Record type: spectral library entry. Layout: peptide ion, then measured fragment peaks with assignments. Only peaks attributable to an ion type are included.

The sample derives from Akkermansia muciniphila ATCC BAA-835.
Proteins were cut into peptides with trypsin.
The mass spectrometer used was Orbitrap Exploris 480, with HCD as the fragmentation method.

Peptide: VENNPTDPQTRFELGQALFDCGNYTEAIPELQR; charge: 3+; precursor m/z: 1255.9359
'175.118','0.053' [y1]
'201.124','0.032' [a2]
'229.117','0.046' [b2]
'257.125','0.021' [int(GQA)]
'303.177','0.036' [y2]
'314.136','0.038' [int(PTD)]
'343.161','0.040' [b3]
'416.262','0.059' [y3]
'428.179','0.023' [int(NPTD)]
'429.207','0.031' [a4]
'440.179','0.024' [b4-NH3]
'457.204','0.113' [b4]
'545.306','0.027' [y4]
'625.327','0.027' [y5-NH3]
'642.357','1.000' [y5]
'752.329','0.025' [b7-H2O]
'753.305','0.035' [b7-NH3]
'755.444','0.119' [y6]
'759.380','0.030' [int(PQTRFE)]
'770.331','0.106' [b7]
'826.479','0.120' [y7]
'913.938','0.024' [b16++]
'914.435','0.032' [b16++ M+1]
'940.951','0.042' [b17-NH3++]
'949.456','0.065' [b17++]
'949.956','0.086' [b17++ M+1]
'955.518','0.099' [y8]
'1056.569','0.171' [y9]
'1219.629','0.066' [y10]
'1220.632','0.070' [y10 M+1]
'1333.673','0.023' [y11]
'1335.659','0.025' [y23++]
'1390.701','0.055' [y12]
'1441.690','0.024' [y25-NH3++]
'1490.214','0.027' [y26-NH3++]
'1493.712','0.062' [y13]
'1498.732','0.073' [y26++]
'1528.714','0.030' [b13]
'1608.732','0.072' [y14]
'1641.769','0.032' [b14]
'1655.301','0.024' [y29++]
'1655.804','0.086' [y29++ M+1]
'1755.786','0.047' [y15]
P(correct): 0.99

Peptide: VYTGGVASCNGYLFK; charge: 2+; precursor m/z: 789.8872
'120.081','0.091' [imm. F]
'129.102','0.225' [y1-H2O]
'136.076','0.530' [imm. Y]
'147.113','0.120' [y1]
'159.076','0.054' [int(TG)]
'216.098','0.161' [int(TGG)]
'235.144','0.682' [a2]
'237.122','0.055' [int(YT-CO)]
'263.139','0.435' [b2]
'265.118','0.083' [int(YT)]
'294.181','0.156' [y2]
'315.167','0.152' [int(TGGV)]
'364.190','0.088' [b3]
'379.160','0.053' [int(YTGG)]
'407.266','0.139' [y3]
'450.237','0.088' [a5]
'460.219','0.079' [b5-H2O]
'478.228','0.110' [b5]
'549.303','0.068' [a6]
'559.286','0.078' [b6-H2O]
'570.329','0.047' [y4]
'577.293','0.043' [b6]
'627.354','0.060' [y5]
'649.816','0.054' [y13-H2O++]
'731.339','0.097' [y14-H2O++]
'741.392','0.077' [y6]
'780.885','0.093' [precursor-H2O++]
'844.397','0.201' [y7]
'931.434','0.505' [y8]
'1002.472','1.000' [y9]
'1101.540','0.165' [y10]
'1158.561','0.210' [y11]
'1215.581','0.479' [y12]
'1316.631','0.554' [y13]
P(correct): 0.99

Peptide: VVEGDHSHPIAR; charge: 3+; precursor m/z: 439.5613
'110.071','0.204' [imm. H]
'171.150','0.662' [a2]
'175.119','0.306' [y1]
'199.144','0.276' [b2]
'246.157','0.112' [y2]
'331.694','0.185' [y6-H2O++]
'409.225','0.418' [y7++]
'456.293','0.863' [y4]
'486.246','0.148' [y9-H2O++]
'495.250','0.330' [y9++]
'550.763','0.811' [y10-H2O++]
'559.769','1.000' [y10++]
'593.349','0.324' [y5]
'609.306','0.352' [y11++]
'662.376','0.572' [y6-H2O]
'680.386','0.453' [y6]
P(correct): 0.99